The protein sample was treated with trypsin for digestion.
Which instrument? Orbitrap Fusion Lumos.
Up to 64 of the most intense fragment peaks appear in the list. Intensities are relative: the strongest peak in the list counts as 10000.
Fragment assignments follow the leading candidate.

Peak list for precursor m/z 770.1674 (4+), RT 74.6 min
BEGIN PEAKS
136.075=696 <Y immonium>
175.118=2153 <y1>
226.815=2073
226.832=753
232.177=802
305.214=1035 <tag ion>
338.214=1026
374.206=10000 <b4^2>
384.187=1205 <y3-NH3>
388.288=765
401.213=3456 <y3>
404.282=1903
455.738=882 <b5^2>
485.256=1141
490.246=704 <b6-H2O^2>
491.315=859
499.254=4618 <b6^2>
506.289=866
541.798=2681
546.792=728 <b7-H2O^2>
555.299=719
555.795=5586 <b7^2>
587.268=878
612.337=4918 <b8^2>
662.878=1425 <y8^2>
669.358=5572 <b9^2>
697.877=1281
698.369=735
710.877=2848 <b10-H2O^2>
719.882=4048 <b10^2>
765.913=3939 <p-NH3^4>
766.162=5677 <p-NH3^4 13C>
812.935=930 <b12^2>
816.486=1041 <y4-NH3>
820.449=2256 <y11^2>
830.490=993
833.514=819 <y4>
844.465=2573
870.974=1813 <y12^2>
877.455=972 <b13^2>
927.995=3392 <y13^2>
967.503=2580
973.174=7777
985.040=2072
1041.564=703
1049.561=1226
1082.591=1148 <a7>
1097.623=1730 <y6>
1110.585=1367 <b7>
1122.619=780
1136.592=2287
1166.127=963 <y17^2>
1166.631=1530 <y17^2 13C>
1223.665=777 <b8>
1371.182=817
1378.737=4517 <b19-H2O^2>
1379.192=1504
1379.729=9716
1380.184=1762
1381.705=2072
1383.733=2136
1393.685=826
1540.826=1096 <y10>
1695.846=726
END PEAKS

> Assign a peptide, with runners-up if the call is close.
(+304.21)-RGNDYSILNTVSENLTYK(+304.21)PER
Confidence in the match: 0.99

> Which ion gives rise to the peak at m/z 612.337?
The peak at m/z 612.337 comes from b8^2, that is, the first 8 residues (RGNDYSIL), charge 2+.

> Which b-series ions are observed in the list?
b4, b5, b6, b7, b8, b9, b10, b12 and b13.

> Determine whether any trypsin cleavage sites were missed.
The number of missed sites is 1: after R1.